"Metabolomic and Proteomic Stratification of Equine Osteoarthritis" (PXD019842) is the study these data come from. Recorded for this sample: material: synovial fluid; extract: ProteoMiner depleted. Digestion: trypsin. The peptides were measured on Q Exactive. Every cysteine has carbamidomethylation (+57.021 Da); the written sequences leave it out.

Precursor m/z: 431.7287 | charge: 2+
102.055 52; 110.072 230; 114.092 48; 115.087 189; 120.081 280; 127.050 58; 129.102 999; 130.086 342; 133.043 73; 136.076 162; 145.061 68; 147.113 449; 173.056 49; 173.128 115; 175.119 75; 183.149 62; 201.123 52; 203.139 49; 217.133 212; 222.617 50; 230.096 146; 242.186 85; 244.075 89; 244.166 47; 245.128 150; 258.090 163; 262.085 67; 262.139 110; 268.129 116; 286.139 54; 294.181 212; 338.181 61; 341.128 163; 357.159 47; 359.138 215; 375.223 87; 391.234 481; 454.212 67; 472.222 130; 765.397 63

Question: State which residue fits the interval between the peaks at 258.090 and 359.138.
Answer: Measured gap 101.048 versus residue mass 101.048: a match to threonine (T).

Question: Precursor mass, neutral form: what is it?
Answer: Applying (m/z − 1.00728) × 2 yields 861.443 Da.

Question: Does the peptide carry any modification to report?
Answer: The answer is no.

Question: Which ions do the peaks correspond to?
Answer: 120.081 [immonium F] | 129.102 [y1-H2O] | 130.086 [y1-NH3] | 133.043 [immonium C(cam)] | 147.113 [y1] | 217.133 [internal PF-CO] | 230.096 [a2] | 244.075 [internal CT-H2O] | 245.128 [internal PF] | 258.090 [b2] | 262.085 [internal CT] | 294.181 [y2] | 341.128 [b3-H2O] | 359.138 [b3] | 391.234 [y3] | 454.212 [b4-H2O] | 472.222 [b4] | 765.397 [y6]

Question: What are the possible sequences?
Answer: {"PCTIPFK": "99%"}